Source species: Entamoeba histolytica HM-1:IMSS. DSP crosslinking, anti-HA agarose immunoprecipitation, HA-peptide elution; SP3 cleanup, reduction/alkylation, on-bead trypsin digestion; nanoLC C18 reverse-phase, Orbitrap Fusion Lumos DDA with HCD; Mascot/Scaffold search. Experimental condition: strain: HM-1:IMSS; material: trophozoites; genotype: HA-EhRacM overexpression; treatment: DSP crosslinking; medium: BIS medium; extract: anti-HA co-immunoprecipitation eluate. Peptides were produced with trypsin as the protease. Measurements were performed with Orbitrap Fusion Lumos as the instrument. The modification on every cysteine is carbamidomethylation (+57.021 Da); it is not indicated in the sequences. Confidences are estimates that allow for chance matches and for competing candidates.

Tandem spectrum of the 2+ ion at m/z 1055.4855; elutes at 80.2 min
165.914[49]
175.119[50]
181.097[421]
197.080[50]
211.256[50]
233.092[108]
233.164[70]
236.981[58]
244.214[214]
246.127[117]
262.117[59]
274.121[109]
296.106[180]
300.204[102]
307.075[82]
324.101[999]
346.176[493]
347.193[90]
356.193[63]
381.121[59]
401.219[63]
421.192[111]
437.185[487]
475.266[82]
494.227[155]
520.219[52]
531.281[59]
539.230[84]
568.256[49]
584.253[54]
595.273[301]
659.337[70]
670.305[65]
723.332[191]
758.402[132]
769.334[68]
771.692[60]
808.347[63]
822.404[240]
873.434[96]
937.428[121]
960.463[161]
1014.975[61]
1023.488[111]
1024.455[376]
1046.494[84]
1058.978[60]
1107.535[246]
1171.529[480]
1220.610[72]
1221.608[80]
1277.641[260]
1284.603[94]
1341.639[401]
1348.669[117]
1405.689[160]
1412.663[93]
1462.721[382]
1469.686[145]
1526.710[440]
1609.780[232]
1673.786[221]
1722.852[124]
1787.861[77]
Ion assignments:
  347.193 y3+ +AEK
  494.227 y4+ +M[Oxidation]
  595.273 y5+ +T
  723.332 y6+ +Q
  822.404 y7+ +V
  937.428 y8+ +D
  1024.455 y9+ +S
  1171.529 y10+ +F
  1284.603 y11+ +L
  1341.639 y12+ +G
  1412.663 y13+ +A
  1469.686 y14+ +G
  1526.710 y15+ +G
  1673.786 y16+ +F
  324.101 b2+ +YC
  437.185 b3+ +L
  584.253 b4+ +F
  769.334 b7+ +GGA
  659.337 y6-CH4SO+
  758.402 y7-CH4SO+
  873.434 y8-CH4SO+
  960.463 y9-CH4SO+
  1107.535 y10-CH4SO+
  1220.610 y11-CH4SO+
  1277.641 y12-CH4SO+
  1348.669 y13-CH4SO+
  1405.689 y14-CH4SO+
  1462.721 y15-CH4SO+
  1609.780 y16-CH4SO+
  808.347 b8-H2O+
  296.106 a2+
  1023.488 parent-CH4SO++
  246.127 int(CL-CO)
  262.117 int(FGG)
  274.121 int(CL)
  421.192 int(CLF)
  1221.608 y11-CH4SO+ iso1
Candidate peptides:
1. YCLFGGAGLFSDVQTM[Oxidation]AEK, 99%
Formula: C93H140N22O30S2
Calculated monoisotopic mass: 2108.9547 Da
Precursor error: +0.8 ppm
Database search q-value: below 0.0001
Protein match: Proteasome subunit beta (EHI_049330, C4LUD5)
Protein positions: 50-68
Organism: Entamoeba histolytica
Precursor neutral mass: 2108.956 Da
Stretches of unproven order: Y1-C2, A17-K19